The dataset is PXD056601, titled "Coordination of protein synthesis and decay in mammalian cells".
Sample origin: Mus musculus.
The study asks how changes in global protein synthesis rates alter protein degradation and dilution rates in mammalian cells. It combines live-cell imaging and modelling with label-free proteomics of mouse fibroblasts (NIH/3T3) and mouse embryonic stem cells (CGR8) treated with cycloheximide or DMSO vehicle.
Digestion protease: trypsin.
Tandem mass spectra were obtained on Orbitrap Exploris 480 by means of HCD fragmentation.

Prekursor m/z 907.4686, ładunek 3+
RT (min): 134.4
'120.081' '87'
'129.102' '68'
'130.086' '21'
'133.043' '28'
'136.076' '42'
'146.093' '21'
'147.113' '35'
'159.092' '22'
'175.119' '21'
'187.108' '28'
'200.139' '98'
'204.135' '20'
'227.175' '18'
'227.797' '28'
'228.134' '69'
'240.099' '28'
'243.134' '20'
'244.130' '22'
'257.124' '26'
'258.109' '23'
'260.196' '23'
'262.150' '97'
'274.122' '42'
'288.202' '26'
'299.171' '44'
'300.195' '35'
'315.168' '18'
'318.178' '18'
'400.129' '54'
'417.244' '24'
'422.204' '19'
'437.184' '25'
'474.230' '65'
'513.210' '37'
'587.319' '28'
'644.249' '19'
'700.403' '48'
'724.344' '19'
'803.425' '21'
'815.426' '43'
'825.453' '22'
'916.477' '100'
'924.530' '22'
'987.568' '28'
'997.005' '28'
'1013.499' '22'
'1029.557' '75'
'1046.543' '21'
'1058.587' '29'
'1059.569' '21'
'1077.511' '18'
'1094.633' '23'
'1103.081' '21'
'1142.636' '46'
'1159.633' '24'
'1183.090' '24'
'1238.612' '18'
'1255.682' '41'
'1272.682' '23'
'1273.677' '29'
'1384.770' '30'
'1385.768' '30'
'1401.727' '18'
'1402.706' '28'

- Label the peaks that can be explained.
  175.119 y1 +R | 262.150 y2 +S | 474.230 y4 +PD | 587.319 y5 +L | 700.403 y6 +L | 815.426 y7 +D | 916.477 y8 +T | 1029.557 y9 +I | 1142.636 y10 +L | 1384.770 y12 +EL | 257.124 b2 +QQ | 240.099 b2-NH3 | 400.129 b3-NH3 | 513.210 b4-NH3 | 644.249 b5-NH3 | 724.344 b12-H2O 2+ | 120.081 F immonium | 133.043 C(cam) immonium | 1385.768 y12 13C

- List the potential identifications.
  QQC[Carbamidomethyl]LMALDTFKELLITDLLPDSR [99%]
Looks chimeric with: SVLLELTAALTEGVVNGK (2+, m/z 907.52): 147.113 y1 | 187.108 b2 | 204.135 y2 | 318.178 y3 | 417.244 y4 | 803.425 y8 | 1058.587 y11 | 1159.633 y12